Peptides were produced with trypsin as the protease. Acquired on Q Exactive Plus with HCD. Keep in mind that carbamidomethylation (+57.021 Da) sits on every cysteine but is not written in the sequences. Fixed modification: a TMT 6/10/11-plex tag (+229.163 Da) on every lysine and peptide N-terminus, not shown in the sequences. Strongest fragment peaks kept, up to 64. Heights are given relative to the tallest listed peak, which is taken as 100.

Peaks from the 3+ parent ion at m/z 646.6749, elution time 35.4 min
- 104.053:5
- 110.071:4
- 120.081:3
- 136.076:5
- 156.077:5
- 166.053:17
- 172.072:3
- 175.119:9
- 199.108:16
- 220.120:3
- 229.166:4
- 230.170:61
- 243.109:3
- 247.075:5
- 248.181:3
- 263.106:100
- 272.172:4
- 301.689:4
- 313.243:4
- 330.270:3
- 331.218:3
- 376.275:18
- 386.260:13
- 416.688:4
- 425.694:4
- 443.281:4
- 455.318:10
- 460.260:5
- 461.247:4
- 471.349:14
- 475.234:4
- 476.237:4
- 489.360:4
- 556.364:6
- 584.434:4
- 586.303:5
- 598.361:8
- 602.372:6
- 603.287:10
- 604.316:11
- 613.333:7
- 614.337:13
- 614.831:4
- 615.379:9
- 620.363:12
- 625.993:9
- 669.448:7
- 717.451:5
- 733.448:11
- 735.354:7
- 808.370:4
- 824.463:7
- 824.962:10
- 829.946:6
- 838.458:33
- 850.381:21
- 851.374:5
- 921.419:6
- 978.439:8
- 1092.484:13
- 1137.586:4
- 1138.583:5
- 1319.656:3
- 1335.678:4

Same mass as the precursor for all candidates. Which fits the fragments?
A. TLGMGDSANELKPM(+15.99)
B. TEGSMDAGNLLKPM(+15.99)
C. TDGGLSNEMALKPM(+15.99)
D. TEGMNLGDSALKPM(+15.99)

Choose B, TEGSMDAGNLLKPM(+15.99).

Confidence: 99%
Peak annotations: immonium M at 104.053 | y1 at 166.053 | GN internal at 172.072 | y2-CH4SO at 199.108 | whole tag at 230.170 | AGN internal at 243.109 | MD internal at 247.075 | y2 at 263.106 | b1 at 331.218 | KP internal at 455.318 | b2 at 460.260 | LK internal at 471.349 | y3-CH4SO at 556.364 | LLK internal at 584.434 | b4-H2O at 586.303 | b4 at 604.316 | y3 at 620.363 | y4-CH4SO at 669.448 | y4 at 733.448 | b5 at 735.354 | b12-NH3++ at 829.946 | b12++ at 838.458 | b6 at 850.381 | b7 at 921.419 | b8 at 978.439 | b9 at 1092.484